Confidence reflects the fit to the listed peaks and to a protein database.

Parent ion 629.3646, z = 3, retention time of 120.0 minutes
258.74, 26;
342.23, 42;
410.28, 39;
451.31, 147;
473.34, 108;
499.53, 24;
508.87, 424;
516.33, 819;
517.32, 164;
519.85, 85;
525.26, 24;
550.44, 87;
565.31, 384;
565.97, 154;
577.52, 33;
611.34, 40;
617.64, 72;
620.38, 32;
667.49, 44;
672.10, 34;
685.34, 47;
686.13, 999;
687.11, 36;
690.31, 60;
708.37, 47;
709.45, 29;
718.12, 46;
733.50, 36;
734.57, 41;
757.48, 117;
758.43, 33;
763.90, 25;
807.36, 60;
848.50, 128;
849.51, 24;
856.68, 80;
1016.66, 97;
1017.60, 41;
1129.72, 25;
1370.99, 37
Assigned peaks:
| m/z | ion |
|---|---|
| 516.33 | y4 |
| 258.74 | y4²⁺ |
| 757.48 | y6 +QI |
| 519.85 | y9²⁺ +PAL |
| 577.52 | y10²⁺ +D |
| 733.50 | b4 |
| 848.50 | b5 +D |
| 473.34 | b6²⁺ +P |
| 1016.66 | b7 +A |
| 508.87 | b7²⁺ |
| 1129.72 | b8 +L |
| 565.31 | b8²⁺ |
| 1370.99 | b10 +QI |
| 686.13 | b10²⁺ |
| 734.57 | b11²⁺ +P |
| 856.68 | b13²⁺ +PF |
| 611.34 | y5-H2O |
| 620.38 | b9-H2O²⁺ |
| 517.32 | y4+i |
| 758.43 | y6+i |
| 849.51 | b5+i |
| 1017.60 | b7+i |
Candidate sequences:
* (tmtpro)-VTVEDPALQIPPFR 0.90
PTMs: a TMTpro tag on the N-terminus
Elemental formula: C81[13C]7H141N19[15N]2O24
Mass error: +4.5 ppm
Share of listed intensity explained: 79%
Bond coverage: 8 of 13
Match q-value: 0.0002
From protein: RNA helicase aquarius (AQR, O60306)
Measured neutral mass: 1885.072 Da
Stretches of unproven order: V1-E4, Q9-I10, P12-F13

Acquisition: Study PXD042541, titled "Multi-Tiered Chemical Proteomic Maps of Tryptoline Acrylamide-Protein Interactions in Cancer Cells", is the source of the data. The biological source of the sample is Homo sapiens. Human cancer cells treated with alkynylated stereoprobes; labelled proteins enriched and analysed by multiplexed chemoproteomic LC-MS/MS on Orbitrap Fusion/Eclipse. Sample details: strain: Ramos; material: cells. The digest was prepared with trypsin. Fragment ions were generated by CID. Fragments were measured at unit resolution, so match them within 0.5 m/z.